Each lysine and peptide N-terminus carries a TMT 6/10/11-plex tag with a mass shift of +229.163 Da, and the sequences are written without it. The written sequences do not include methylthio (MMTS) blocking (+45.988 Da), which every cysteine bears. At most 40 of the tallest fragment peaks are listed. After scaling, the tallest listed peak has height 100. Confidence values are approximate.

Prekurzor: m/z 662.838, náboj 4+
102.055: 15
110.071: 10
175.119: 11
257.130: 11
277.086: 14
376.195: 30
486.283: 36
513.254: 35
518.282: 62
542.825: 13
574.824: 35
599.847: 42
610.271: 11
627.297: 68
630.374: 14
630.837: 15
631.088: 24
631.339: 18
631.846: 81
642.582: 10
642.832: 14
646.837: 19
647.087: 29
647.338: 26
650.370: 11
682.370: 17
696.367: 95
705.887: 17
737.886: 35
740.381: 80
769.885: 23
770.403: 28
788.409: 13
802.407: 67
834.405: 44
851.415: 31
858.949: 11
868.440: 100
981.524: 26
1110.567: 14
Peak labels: 102.055 [imm E], 110.071 [imm H], 175.119 [y1], 257.130 [y4²⁺], 277.086 [int M(+15.99)E], 376.195 [y3], 513.254 [y4], 518.282 [b5²⁺], 574.824 [b6²⁺], 610.271 [y5-NH3], 627.297 [y5], 631.846 [b7²⁺], 646.837 [precursor-CH4SO⁴⁺], 647.087 [precursor-CH4SO⁴⁺ isotope], 647.338 [precursor-CH4SO⁴⁺ 2nd isotope], 696.367 [b8²⁺], 740.381 [y6], 769.885 [b9²⁺], 834.405 [b10²⁺], 851.415 [y7-NH3], 868.440 [y7], 981.524 [y8], 1110.567 [y9]
Likeliest peptide: KM(+15.99)EGDLNEM(+15.99)EIQLNHSNR
Certainty: 99%
Formula: C103[13C]8H184N30[15N]2O38S2; Intensity explained: 69%; Cleavages seen: 12 of 17; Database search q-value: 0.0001; Precursor neutral mass: 2647.323 Da; Order not shown by the fragments: K1-D5, S16-N17

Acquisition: The sample was prepared from Mus musculus. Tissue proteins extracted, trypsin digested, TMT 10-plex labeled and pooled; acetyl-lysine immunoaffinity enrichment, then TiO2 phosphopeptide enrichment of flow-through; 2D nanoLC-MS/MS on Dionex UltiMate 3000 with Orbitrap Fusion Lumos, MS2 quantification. Conditions of this sample: strain: C57BL/6J; material: quadriceps muscle; extract: TiO2 phosphopeptide enrichment (acetyl-lysine flow-through); sex: male; mixed groups: young, aged, aged + Corylin, pooled reference. Proteins were proteolysed with trypsin. Data were collected on Orbitrap Fusion Lumos.